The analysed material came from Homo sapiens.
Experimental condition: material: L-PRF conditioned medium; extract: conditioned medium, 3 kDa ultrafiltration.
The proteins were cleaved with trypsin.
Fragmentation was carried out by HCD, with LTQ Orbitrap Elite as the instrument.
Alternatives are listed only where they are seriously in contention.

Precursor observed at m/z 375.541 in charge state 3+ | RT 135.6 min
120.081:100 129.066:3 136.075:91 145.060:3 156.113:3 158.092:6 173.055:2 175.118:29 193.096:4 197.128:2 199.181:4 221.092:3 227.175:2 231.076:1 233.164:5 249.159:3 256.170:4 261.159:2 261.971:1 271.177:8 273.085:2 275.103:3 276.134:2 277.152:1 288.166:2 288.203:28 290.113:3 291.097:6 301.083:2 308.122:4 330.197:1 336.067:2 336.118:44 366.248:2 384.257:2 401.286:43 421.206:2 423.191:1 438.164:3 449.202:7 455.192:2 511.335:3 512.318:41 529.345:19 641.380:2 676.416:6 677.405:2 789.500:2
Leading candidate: DGYLFQLLR
Confidence: almost certain, 99%
Mods: none | Molecular formula: C53H81N13O14 | Theoretical neutral mass: 1123.6026 Da | Intensity explained: 91% | Backbone bonds with an ion: 7 of 8 | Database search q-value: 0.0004 | Measured neutral mass: 1123.601 Da | Order not shown by the fragments: D1-G2
Annotated peaks: 120.081 imm F, 136.075 imm Y, 145.060 a2, 158.092 y1-17, 173.055 b2, 175.118 y1, 193.096 internal-GY-28, 199.181 internal-LL-28, 221.092 internal-GY, 227.175 internal-LL, 233.164 internal-LF-28, 249.159 internal-YL-28, 261.159 internal-LF, 271.177 y2-17, 276.134 internal-FQ, 277.152 internal-YL, 288.203 y2, 308.122 a3, 330.197 y5-17^2, 336.118 b3, 384.257 y3-17, 401.286 y3, 421.206 a4, 449.202 b4, 511.335 y4-18, 512.318 y4-17, 529.345 y4, 676.416 y5, 789.500 y6